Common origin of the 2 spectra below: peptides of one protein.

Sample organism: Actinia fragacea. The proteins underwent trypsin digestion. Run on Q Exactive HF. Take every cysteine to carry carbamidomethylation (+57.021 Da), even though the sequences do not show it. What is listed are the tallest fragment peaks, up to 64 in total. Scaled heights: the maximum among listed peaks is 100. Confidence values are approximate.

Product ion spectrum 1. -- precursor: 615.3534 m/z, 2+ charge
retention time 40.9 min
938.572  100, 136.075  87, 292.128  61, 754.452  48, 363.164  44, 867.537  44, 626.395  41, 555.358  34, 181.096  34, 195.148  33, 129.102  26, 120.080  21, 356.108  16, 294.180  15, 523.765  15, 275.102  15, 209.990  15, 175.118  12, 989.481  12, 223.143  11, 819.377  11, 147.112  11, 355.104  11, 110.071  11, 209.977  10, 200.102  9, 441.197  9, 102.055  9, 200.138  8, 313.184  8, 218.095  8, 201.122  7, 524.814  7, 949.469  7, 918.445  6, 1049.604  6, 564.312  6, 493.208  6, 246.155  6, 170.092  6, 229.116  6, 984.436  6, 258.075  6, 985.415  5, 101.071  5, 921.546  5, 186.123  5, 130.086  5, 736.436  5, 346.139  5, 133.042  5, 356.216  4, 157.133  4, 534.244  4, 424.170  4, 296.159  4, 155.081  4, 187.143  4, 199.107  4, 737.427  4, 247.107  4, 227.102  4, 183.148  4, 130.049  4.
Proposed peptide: YQALQAPLVAR
ID confidence: high
Alternatives: nothing close
Annotation: 101.071 immonium Q, 136.075 immonium Y, 175.118 y1, 200.102 int. QA, 246.155 y2, 275.102 b2-17, 292.128 b2, 313.184 int. QAL, 346.139 b3-17, 363.164 b3, 555.358 y5, 626.395 y6, 737.427 y7-17, 754.452 y7, 867.537 y8, 921.546 y9-17, 938.572 y9, 1049.604 y10-17

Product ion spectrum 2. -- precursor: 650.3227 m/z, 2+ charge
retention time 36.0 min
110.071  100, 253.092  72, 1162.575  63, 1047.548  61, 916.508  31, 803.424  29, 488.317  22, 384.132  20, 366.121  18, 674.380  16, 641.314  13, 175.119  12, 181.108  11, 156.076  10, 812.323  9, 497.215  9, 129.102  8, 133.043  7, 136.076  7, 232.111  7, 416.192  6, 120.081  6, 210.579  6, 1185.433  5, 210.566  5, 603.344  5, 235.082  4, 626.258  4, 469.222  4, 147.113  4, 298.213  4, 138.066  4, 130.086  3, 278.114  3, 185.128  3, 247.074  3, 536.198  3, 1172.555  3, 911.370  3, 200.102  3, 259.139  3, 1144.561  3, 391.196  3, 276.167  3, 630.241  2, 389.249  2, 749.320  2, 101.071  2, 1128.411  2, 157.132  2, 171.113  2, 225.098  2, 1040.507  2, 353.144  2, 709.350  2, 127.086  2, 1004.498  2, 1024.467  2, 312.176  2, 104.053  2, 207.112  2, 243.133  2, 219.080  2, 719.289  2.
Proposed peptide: HDMLEADVITR
ID confidence: high
Alternatives: nothing close
Annotation: 104.053 immonium M, 110.071 immonium H, 175.119 y1, 219.080 int. DM-28, 225.098 a2, 235.082 b2-18, 243.133 int. LE, 247.074 int. DM, 253.092 b2, 259.139 y2-17, 276.167 y2, 366.121 b3-18, 384.132 b3, 389.249 y3, 469.222 a4, 488.317 y4, 497.215 b4, 603.344 y5, 626.258 b5, 641.314 precursor-18^2, 674.380 y6, 803.424 y7, 812.323 b7, 916.508 y8, 1024.467 b9, 1047.548 y9, 1144.561 y10-18, 1162.575 y10

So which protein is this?
Spectrin alpha chain, non-erythrocytic 1-like (LOC116308157, A0A6P8J9G7, Actinia tenebrosa).